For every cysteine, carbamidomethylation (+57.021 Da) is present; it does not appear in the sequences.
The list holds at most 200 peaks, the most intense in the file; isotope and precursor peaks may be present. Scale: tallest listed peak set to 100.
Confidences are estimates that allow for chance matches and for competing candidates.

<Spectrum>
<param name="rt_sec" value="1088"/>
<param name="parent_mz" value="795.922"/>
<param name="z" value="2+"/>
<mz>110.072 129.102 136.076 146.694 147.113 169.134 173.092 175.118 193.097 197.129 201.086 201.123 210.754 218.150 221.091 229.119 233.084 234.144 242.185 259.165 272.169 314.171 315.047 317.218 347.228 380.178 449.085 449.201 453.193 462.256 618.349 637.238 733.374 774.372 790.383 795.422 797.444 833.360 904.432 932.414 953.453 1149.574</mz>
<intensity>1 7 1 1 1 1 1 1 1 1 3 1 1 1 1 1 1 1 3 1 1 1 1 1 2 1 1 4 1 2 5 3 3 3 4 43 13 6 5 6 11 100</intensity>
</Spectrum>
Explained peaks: 147.113 y1, 218.150 y2, 317.218 y3, 618.349 y6, 733.374 y7, 790.383 y8, 953.453 y9, 1149.574 y11, 201.086 b2, 314.171 b3, 129.102 y1-H2O, 201.123 y2-NH3, 173.092 a2, 169.134 int. PV-CO, 193.097 int. YG-CO, 197.129 int. PV, 221.091 int. YG, 242.185 int. LK, 136.076 imm. Y
Leading candidate: AELKPVYGDSVDVAK [99%]
PTMs: none
Chemical formula: C71H115N17O24
Share of listed intensity explained: 60%
Bond coverage: 10 of 14
Order taken from the database: A1-E2, P5-V6, S10-D12

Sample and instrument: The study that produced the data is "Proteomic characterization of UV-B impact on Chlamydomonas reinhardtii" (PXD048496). Sample from Chlamydomonas reinhardtii. Sample conditions: material: cells, membrane-enriched pellet; treatment: control (UV-B blocked); time: 16 h; medium: High Salt Medium. Protease for the digest: trypsin. The peptides were measured on Q Exactive HF.